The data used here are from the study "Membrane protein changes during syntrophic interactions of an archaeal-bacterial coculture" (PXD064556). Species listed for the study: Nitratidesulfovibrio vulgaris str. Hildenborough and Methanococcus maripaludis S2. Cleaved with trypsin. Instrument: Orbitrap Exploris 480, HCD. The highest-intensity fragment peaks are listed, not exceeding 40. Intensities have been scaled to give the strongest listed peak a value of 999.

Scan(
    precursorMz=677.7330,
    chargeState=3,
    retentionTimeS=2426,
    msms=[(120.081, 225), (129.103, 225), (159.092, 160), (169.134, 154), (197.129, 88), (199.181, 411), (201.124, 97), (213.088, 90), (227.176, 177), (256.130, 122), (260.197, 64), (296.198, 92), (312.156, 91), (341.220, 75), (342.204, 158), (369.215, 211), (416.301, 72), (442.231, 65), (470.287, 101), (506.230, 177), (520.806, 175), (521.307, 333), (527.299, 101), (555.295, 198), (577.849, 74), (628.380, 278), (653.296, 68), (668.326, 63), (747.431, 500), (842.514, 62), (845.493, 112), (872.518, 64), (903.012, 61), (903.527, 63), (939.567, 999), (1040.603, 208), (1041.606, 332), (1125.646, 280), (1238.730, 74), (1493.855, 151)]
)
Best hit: ILDPVPSALWPTIPDKLR
Reliability: near certain, 99%
Mods: none; Elemental formula: C96H155N23O25; Calculated monoisotopic mass: 2030.1564 Da; Explained intensity: 65%; Taxon: Nitratidesulfovibrio vulgaris; Order not fixed by the main ion series: P4-V5, P6-A8, T12-I13, P14-D15, K16-R18
Peak assignments: 159.092 is imm(W), 169.134 is int. PV-CO, 197.129 is int. PV, 199.181 is a2, 213.088 is int. DP, 227.176 is b2, 256.130 is int. PSA, 312.156 is int. DPV, 342.204 is b3, 369.215 is int. PSAL, 416.301 is y3, 470.287 is y8++, 555.295 is int. PSALW, 628.380 is y5, 747.431 is y13++, 842.514 is y7, 845.493 is y15++, 903.012 is y16++, 939.567 is y8, 1125.646 is y9, 1238.730 is y10, 1493.855 is y13